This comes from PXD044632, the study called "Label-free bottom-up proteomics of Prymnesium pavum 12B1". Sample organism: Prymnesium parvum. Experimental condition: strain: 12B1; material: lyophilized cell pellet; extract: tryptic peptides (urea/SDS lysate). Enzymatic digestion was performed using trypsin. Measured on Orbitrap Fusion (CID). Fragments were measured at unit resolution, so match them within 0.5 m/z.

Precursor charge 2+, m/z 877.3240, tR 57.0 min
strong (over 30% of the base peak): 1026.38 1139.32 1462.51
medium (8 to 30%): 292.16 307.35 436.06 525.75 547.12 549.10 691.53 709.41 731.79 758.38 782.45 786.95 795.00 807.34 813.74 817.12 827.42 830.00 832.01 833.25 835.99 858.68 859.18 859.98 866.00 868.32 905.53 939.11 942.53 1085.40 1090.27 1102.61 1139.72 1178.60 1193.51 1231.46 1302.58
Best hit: YQC[Carbamidomethyl]AEC[Carbamidomethyl]DYDLC[Carbamidomethyl]EK
Est. probability: 0.99
Modifications: carbamidomethylation on C3, carbamidomethylation on C6 and carbamidomethylation on C11; Molecular formula: C71H104N18O28S3; Error: -5.4 ppm; Intensity explained: 44%; Cleavages seen: 9 of 12; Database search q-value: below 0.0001; Source protein: TIR domain-containing protein (AB1Y20_013574, A0AB34IFY8); Protein positions: 228-240; Observed mass: 1752.633 Da; Residues the ladder does not order: Y1-Q2, C11-K13
Ions assigned: 292.16 [b2] | 436.06 [y3] | 549.10 [y4] | 731.79 [y11^2] | 786.95 [y12-H2O^2] | 827.42 [y6] | 868.32 [parent-H2O^2] | 942.53 [y7] | 1085.40 [y8-NH3] | 1090.27 [b8] | 1102.61 [y8] | 1231.46 [y9] | 1302.58 [y10] | 1462.51 [y11]